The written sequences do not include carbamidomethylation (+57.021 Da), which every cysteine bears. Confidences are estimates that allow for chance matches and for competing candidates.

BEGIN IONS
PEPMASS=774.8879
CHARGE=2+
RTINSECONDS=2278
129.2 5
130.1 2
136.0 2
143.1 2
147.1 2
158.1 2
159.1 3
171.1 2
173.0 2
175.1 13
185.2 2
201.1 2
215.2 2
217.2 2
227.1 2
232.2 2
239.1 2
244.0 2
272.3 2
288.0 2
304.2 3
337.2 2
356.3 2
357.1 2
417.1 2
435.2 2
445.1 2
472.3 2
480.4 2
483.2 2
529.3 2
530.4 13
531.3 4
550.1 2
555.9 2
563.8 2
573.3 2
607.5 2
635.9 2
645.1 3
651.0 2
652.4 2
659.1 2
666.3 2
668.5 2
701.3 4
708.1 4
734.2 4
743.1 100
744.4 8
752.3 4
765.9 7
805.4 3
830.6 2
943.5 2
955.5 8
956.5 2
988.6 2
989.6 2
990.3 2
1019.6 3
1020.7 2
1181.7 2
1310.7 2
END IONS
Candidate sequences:
1) GLM[Oxidation]SREDVDIIER - 0.99
Molecular formula: C63H109N19O24S; Monoisotopic mass: 1547.7614 Da; Precursor error: -0.1 ppm; Bond coverage: 5 of 12; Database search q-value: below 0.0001
Peaks accounted for: 175.1 y1 +R, 304.2 y2 +E, 530.4 y4 +II, 744.4 y6 +VD, 988.6 y8 +ED, 805.4 b7, 1019.6 b9 +VD, 607.5 y10-H2O(2+), 765.9 p-H2O(2+), 531.3 y4 13C, 989.6 y8 13C, 1020.7 b9 13C

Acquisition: Sample from Mycolicibacterium smegmatis. The sample: material: whole cells; medium: Middlebrook 7H9; time: mid-exponential phase (OD600 0.8); genotype: wild type. Peptides were produced with trypsin as the protease. Measurements were performed with Orbitrap Fusion as the instrument. Expect fragment mass errors of up to 0.5 m/z.